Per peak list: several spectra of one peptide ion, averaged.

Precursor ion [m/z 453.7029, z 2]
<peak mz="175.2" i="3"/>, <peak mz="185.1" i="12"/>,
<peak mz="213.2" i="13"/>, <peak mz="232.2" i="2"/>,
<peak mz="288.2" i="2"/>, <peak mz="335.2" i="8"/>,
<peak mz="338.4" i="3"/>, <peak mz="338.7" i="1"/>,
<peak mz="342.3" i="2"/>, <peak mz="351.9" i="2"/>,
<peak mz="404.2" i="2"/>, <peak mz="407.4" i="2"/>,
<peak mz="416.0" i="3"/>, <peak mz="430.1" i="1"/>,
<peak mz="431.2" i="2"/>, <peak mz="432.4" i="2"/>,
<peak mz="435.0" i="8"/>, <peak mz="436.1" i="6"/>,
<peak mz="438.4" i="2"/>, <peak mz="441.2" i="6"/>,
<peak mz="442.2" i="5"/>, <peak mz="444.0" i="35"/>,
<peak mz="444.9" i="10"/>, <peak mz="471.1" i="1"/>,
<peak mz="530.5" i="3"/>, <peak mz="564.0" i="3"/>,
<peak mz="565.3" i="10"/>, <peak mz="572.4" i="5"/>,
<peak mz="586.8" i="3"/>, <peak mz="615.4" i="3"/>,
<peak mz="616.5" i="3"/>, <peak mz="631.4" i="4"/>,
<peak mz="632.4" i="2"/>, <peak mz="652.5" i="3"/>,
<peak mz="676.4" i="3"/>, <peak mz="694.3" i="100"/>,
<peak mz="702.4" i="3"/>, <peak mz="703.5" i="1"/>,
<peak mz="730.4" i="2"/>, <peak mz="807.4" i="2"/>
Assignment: VIEDDC(+57.02)R (confidence 99%)
Mods: carbamidomethylation on C6 | Share of listed intensity explained: 56% | Backbone bonds with an ion: 5 of 6 | Residues the ladder does not order: none
Ions assigned: y5 (694.3); b2 (213.2); a2 (185.1); y4 (565.3); y2 (335.2); b5 (572.4); y5-H2O (676.4); y1 (175.2); y6(2+) (404.2); b3 (342.3)

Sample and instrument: Sample organism: Rattus norvegicus. MS2 fragmentation method: CID. MS2 resolution: low (0.5 m/z tolerance).